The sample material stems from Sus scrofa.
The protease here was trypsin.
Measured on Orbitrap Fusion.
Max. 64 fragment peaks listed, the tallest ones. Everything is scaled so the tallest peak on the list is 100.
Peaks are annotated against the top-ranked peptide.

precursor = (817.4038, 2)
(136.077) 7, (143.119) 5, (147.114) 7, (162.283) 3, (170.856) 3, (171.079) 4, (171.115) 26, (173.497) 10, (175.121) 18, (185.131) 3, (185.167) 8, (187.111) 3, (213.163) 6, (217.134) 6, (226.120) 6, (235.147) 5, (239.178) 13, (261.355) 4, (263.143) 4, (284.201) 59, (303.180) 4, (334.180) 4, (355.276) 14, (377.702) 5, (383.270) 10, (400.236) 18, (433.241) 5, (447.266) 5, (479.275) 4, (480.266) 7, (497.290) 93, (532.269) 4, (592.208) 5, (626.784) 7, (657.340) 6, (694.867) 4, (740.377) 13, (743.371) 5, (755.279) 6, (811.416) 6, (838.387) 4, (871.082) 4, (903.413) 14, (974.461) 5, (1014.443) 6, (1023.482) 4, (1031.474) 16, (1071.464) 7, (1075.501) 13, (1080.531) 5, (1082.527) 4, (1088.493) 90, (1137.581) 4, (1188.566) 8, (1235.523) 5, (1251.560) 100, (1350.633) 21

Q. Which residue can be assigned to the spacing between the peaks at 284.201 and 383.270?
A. Between the peaks lies a gap of 99.069, matching valine (V), for which the residue mass is 99.068.

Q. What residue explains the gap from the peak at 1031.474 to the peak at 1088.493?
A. The gap comes to 57.019. The residue that fits is glycine (G), residue mass 57.021.

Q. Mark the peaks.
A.
136.077 imm(Y)
143.119 a(2)+
171.115 b(2)+
175.121 y(1)+
185.131 AL internal
185.167 LV-CO internal
213.163 LV internal
226.120 PGA internal
235.147 VY-CO internal
263.143 VY internal
284.201 b(3)+
303.180 y(3)+
355.276 a(4)+
383.270 b(4)+
400.236 y(4)+
447.266 ALVY internal
480.266 y(5)-NH3+
497.290 y(5)+
740.377 y(7)+
903.413 y(8)+
1014.443 y(9)-NH3+
1031.474 y(9)+
1071.464 y(10)-NH3+
1088.493 y(10)+
1251.560 y(11)+
1350.633 y(12)+

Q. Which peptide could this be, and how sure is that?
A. VALVYGQM[Dioxidation]NEPPGAR
Certainty: probable

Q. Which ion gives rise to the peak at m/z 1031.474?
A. The peak at m/z 1031.474 comes from y(9)+, that is, the last 9 residues (QMNEPPGAR), charge 1+.

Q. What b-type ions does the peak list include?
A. b2, b3 and b4.